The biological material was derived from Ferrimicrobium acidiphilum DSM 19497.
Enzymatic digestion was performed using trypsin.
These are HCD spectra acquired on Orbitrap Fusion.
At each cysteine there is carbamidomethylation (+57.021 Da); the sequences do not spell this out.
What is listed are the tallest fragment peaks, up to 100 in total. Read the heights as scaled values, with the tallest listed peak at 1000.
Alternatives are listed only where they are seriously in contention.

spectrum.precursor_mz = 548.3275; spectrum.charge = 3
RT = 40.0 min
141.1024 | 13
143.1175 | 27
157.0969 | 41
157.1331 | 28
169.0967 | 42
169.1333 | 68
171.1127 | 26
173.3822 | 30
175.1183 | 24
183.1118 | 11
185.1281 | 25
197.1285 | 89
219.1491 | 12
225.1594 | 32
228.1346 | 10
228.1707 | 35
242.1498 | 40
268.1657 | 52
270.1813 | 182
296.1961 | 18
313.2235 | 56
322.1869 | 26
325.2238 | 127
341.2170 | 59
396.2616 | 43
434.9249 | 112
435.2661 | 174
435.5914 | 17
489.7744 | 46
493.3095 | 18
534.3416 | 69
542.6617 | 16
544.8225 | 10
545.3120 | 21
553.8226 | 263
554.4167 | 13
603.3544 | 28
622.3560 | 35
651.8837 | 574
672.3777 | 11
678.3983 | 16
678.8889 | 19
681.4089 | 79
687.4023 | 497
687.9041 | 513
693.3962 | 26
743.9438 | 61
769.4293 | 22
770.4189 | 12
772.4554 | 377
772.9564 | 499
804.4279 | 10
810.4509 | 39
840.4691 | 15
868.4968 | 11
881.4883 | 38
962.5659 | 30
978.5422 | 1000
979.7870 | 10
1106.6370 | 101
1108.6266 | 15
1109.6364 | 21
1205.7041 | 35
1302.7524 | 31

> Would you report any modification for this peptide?
Negative.

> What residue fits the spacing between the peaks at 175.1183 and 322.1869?
With a residue mass of 147.0684, phenylalanine (F) matches the gap of 147.0686.

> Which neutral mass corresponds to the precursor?
The calculation (m/z − 1.00728) × 3 returns 1641.961 Da.

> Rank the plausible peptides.
VGIAPVKPAEFVIFR (99%)

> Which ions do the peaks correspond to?
y8 978.5422; y11^2 651.8837; y12^2+i 687.9041; y14^2+i 772.9564; y12^2 687.4023; y14^2 772.4554; y9^2 553.8226; b3 270.1813; y3 435.2661; internal PVK 325.2238; y9 1106.6370; internal PV 197.1285; y5 681.4089; y4 534.3416; internal PV-CO 169.1333; y13^2 743.9438; b4 341.2170; a4 313.2235; internal APV 268.1657; y8^2 489.7744; internal APVK 396.2616; internal AP 169.0967; b2 157.0969; internal GIA 242.1498; y6 810.4509; y7 881.4883; y10 1205.7041; internal VK 228.1707; internal PVKPAE 622.3560; y11 1302.7524; b10 962.5659; internal IA-CO 157.1331; y10^2 603.3544; internal GI-CO 143.1175; y2 322.1869; internal GI 171.1127; internal IA 185.1281; y1 175.1183; b11 1109.6364; y9-NH3^2 545.3120; y12-NH3^2 678.8889; y12-H2O^2 678.3983; internal AP-CO 141.1024; y9-H2O^2 544.8225

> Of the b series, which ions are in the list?
b2, b3, b4, b10 and b11.

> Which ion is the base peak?
For m/z 978.5422, the assignment is y8: the last 8 residues (PAEFVIFR), charge 1+.